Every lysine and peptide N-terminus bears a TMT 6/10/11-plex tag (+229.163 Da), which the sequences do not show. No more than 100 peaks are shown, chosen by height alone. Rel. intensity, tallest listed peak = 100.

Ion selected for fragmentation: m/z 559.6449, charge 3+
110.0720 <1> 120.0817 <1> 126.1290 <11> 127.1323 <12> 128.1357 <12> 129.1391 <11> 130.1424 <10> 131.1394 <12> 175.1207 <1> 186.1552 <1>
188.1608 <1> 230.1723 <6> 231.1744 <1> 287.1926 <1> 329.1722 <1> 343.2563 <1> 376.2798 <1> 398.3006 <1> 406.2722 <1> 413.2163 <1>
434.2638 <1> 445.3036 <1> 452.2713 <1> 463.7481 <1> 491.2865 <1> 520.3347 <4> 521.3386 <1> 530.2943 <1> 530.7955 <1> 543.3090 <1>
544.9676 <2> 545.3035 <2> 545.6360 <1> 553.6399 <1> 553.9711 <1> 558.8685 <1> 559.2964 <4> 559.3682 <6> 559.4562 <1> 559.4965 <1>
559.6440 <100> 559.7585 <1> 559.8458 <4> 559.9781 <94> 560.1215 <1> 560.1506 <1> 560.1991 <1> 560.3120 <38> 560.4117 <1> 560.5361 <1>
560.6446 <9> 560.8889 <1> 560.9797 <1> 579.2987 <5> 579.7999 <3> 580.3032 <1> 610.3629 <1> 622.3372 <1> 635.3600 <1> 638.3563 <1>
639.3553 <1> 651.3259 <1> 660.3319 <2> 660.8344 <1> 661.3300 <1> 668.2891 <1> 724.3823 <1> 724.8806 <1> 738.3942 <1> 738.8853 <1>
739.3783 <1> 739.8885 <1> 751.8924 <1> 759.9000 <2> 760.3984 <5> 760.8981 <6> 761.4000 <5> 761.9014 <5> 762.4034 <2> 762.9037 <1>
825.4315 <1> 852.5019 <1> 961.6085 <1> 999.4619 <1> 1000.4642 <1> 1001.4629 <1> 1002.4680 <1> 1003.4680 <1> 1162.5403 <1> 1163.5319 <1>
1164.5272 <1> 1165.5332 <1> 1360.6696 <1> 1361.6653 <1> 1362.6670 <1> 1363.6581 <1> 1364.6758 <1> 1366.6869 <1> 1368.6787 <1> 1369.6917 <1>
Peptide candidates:
#1 GFGFITPADGSK and a sodium ion in place of a proton (+21.982 Da), position not fixed by the fragments, high, 90%
Annotated peaks: 559.6440 = prec+++, 559.9781 = prec+++ iso1, 128.1357 = reporter, 127.1323 = reporter, 131.1394 = reporter, 129.1391 = reporter, 126.1290 = reporter, 130.1424 = reporter, 230.1723 = tag ion, 520.3347 = y3, 638.3563 = b4, 491.2865 = b3, 376.2798 = y1, 610.3629 = a4, 521.3386 = y3 iso1, 287.1926 = b1, 639.3553 = b4 iso1, 825.4315 = y6, 120.0817 = Imm-F, 553.6399 = prec-H2O+++, 434.2638 = b2, 231.1744 = tag ion iso1, 413.2163 = y6++, 329.1722 = y4++, 406.2722 = a2, 445.3036 = y2-H2O, 852.5019 = b6, 622.3372 = y10++, 553.9711 = prec-H2O+++ iso1, 463.7481 = y7++

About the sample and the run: Digestion was done with trypsin. The experiment used HCD for fragmentation.